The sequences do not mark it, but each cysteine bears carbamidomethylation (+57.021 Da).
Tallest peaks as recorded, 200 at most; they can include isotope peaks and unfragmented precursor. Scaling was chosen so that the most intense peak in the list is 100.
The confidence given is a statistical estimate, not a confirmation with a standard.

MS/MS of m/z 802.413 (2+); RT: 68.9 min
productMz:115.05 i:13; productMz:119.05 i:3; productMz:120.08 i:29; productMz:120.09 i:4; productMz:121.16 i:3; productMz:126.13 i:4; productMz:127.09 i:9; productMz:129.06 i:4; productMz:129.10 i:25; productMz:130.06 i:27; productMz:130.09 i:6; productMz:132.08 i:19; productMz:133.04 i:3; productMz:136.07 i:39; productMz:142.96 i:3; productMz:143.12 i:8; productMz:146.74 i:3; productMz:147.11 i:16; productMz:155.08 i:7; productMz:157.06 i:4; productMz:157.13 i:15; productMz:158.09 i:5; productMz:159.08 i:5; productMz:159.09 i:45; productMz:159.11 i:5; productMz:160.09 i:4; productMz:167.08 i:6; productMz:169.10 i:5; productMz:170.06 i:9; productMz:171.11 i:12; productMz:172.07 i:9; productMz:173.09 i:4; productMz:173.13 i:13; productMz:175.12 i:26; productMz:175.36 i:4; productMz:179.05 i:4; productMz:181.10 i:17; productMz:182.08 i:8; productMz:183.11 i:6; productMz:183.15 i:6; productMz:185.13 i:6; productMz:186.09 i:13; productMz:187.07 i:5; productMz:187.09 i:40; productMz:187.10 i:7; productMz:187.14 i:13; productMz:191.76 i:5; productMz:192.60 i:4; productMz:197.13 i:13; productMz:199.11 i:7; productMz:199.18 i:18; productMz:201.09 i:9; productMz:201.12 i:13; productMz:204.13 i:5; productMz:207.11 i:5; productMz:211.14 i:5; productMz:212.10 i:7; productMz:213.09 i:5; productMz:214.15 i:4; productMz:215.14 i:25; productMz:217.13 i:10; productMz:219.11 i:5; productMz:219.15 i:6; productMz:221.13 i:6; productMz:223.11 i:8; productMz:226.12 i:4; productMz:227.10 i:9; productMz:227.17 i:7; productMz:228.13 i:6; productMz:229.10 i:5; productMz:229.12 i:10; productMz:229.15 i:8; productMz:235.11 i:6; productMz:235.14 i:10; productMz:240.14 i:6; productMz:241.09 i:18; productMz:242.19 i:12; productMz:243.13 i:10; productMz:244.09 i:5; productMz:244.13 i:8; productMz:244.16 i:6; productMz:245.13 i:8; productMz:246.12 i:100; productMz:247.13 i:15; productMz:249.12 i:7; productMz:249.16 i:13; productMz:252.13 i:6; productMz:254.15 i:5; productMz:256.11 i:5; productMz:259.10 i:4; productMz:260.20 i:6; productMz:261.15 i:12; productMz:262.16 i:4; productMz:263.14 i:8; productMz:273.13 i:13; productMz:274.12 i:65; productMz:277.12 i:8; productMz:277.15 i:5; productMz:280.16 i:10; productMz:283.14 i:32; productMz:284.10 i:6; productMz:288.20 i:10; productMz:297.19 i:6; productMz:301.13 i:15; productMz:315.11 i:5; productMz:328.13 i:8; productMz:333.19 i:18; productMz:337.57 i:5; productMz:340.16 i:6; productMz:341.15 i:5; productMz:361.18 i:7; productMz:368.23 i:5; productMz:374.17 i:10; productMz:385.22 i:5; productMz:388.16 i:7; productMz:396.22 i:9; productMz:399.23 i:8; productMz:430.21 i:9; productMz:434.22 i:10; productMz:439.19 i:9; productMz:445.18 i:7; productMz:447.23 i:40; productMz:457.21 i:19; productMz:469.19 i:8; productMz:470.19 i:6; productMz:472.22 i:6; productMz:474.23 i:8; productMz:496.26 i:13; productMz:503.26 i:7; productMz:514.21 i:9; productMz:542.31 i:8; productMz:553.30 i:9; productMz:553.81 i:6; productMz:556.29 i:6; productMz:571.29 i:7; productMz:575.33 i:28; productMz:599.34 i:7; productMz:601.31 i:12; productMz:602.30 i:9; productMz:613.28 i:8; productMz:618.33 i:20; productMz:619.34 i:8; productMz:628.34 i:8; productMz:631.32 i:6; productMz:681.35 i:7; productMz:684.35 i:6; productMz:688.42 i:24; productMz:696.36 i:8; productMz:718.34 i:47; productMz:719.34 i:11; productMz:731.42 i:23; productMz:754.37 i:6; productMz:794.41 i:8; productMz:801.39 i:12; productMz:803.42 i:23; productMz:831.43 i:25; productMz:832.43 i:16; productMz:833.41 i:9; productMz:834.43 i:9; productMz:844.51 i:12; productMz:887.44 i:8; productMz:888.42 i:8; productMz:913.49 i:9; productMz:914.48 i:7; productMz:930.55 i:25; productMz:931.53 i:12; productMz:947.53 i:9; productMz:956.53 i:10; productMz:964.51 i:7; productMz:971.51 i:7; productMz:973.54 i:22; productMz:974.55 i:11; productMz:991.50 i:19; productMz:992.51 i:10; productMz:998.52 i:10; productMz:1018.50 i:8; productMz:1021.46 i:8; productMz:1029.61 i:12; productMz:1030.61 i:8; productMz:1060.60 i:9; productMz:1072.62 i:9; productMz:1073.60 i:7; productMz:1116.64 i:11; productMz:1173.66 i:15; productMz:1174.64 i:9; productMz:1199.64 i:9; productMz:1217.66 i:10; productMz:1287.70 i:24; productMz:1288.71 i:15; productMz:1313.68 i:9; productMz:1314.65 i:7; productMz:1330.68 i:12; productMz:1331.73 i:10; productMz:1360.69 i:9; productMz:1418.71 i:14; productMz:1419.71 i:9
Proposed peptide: SWNGSVEILK[+43.0058]NWK
Conf.: 90%
Mods: carbamylation on K10
Formula: C73H110N20O21
Theoretical neutral mass: 1602.8154 Da
Intensity explained: 24%
Backbone bonds with an ion: 11 of 12
Source protein: Protein-glutamine gamma-glutamyltransferase E (TGM3, Q08188)
Taxon: Homo sapiens
Observed mass: 1602.811 Da
Order not shown by the fragments: S1-W2
Identified fragments: {"246.12": "a2", "274.12": "b2", "159.09": "immonium W", "447.23": "y3", "129.10": "y1-H2O", "731.42": "y5", "973.54": "y7", "618.33": "y4", "333.19": "y2", "147.11": "y1", "247.13": "a2 iso1", "844.51": "y6", "601.31": "y4-NH3", "974.55": "y7 iso1", "1072.62": "y8", "430.21": "y3-NH3", "1313.68": "y11-NH3", "1199.64": "y10-NH3", "514.21": "b5-H2O", "619.34": "y4 iso1", "244.13": "int(GSV)", "399.23": "int(LK[+43.0058]N)", "613.28": "b6-H2O", "445.18": "b4", "388.16": "b3", "130.09": "y1-NH3", "256.11": "b2-H2O", "226.12": "int(GSV-H2O)", "160.09": "immonium W iso1"}

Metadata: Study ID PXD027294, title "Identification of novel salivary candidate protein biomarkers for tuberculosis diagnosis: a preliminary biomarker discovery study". Species: Homo sapiens. Saliva from people presenting with symptoms suggestive of tuberculosis was profiled by label-free shotgun proteomics to find candidate diagnostic protein biomarkers. Eleven confirmed TB cases were age-matched with eleven patients with other respiratory diseases, and pooled TB and non-TB samples were also run. Conditions of this sample: material: saliva. The protein sample was treated with trypsin for digestion. Fragment spectra were generated by HCD and measured on Q Exactive.